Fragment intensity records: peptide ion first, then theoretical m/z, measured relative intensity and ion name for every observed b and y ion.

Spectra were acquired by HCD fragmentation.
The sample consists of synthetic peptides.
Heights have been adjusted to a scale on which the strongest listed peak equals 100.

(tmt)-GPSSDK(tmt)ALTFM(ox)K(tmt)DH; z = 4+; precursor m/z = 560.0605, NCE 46
(156.077,100) y1
(271.104,21) y2
(287.192,31) b1
(314.684,4) y3 2+
(384.244,1) b2
(471.276,16) b3
(515.800,78) b6 2+
(551.319,70) b7 2+
(558.308,11) b4
(607.861,24) b8 2+
(628.362,10) y3
(658.385,11) b9 2+
(673.335,47) b5
(731.919,1) b10 2+
(805.437,3) b11 2+
(840.463,1) y10 2+

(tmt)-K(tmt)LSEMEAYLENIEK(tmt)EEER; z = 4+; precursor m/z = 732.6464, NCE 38
(175.119,46) y1
(294.218,15) b1 2+
(304.162,44) y2
(350.760,17) b2 2+
(394.276,11) b3 2+
(433.204,7) y3
(458.797,44) b4 2+
(460.256,22) y5 2+
(524.317,27) b5 2+
(588.839,60) b6 2+
(624.357,100) b7 2+
(638.341,24) y8 2+
(702.862,11) y9 2+
(705.889,70) b8 2+
(759.404,20) y10 2+
(762.431,26) b9 2+
(826.952,26) b10 2+
(840.936,12) y11 2+
(876.454,22) y12 2+
(883.974,11) b11 2+
(918.489,13) b17 3+
(919.505,15) y5
(940.976,13) y13 2+
(1006.496,16) y14 2+
(1048.547,9) y6
(1114.533,7) y16 2+
(1176.670,7) b6
(1275.674,9) y8

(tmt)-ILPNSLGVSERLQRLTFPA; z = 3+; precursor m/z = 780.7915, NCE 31
(187.108,100) y2
(334.176,18) y3
(343.254,79) b1
(456.338,76) b2
(551.330,45) y9 2+
(615.851,3) y10 2+
(659.367,3) y11 2+
(667.434,6) b4
(698.411,18) b11 2+
(704.409,12) y6
(737.412,6) y13 2+
(754.466,15) b5
(754.954,6) b12 2+
(793.954,3) y14 2+
(818.983,9) b13 2+
(832.468,3) y7
(837.470,3) y15 2+
(867.550,6) b6
(924.572,12) b7
(943.018,70) y17 2+
(945.552,9) y8
(999.560,55) y18 2+
(1023.640,3) b8
(1239.715,3) b10

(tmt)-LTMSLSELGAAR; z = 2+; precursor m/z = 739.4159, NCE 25
(175.119,48) y1
(343.254,86) b1
(444.302,36) b2
(487.299,68) y5
(575.342,28) b3
(616.341,11) y6
(662.374,19) b4
(703.373,21) y7
(775.459,18) b5
(816.457,11) y8
(862.491,12) b6
(903.489,30) y9
(991.533,78) b7
(1034.530,36) y10
(1104.617,27) b8
(1135.578,100) y11
(1161.639,10) b9
(1232.676,19) b10
(1303.713,25) b11

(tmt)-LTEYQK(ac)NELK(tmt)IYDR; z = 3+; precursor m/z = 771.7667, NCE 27
(175.119,100) y1
(290.146,5) y2
(343.254,24) b1
(444.302,7) b2
(453.209,9) y3
(462.279,6) y5 2+
(517.790,5) b6 2+
(518.821,28) y6 2+
(566.293,6) y4
(573.345,21) b3
(583.343,4) y7 2+
(639.332,9) b8 2+
(640.364,7) y8 2+
(725.417,5) y9 2+
(736.408,14) b4
(789.446,5) y10 2+
(864.466,16) b5
(870.978,18) y11 2+
(874.503,15) b10 2+
(931.045,10) b11 2+
(986.023,23) y13 2+
(1034.572,7) b6
(1070.091,46) b13 2+
(1277.657,8) b8

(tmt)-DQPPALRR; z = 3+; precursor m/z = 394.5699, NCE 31
(166.114,7) y2 2+
(175.119,57) y1
(222.656,2) y3 2+
(306.701,8) y5 2+
(331.220,4) y2
(345.197,41) b1
(355.227,22) y6 2+
(419.256,30) y7 2+
(444.304,4) y3
(473.256,100) b2
(515.341,8) y4
(612.394,20) y5
(709.447,4) y6
(738.398,5) b5
(851.482,3) b6

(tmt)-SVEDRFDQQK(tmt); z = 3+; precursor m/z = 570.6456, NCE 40
(317.202,16) b1
(376.276,95) y1
(408.724,19) b5 2+
(416.271,17) b2
(504.334,18) y2
(525.798,28) y6 2+
(539.772,100) b7 2+
(545.313,31) b3
(583.312,26) y7 2+
(632.393,44) y3
(660.340,36) b4
(667.831,5) b9 2+
(697.367,11) y9 2+
(747.420,10) y4
(894.488,15) y5

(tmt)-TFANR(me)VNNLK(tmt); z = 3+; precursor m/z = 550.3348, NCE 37
(331.218,34) b1
(376.276,100) y1
(417.245,11) b5 2+
(478.286,37) b2
(489.360,47) y2
(493.819,4) y6 2+
(523.801,5) b7 2+
(549.323,46) b3
(580.822,15) b8 2+
(586.359,19) y8 2+
(603.403,38) y3
(637.364,8) b9 2+
(659.893,25) y9 2+
(663.366,36) b4
(717.446,60) y4
(816.514,20) y5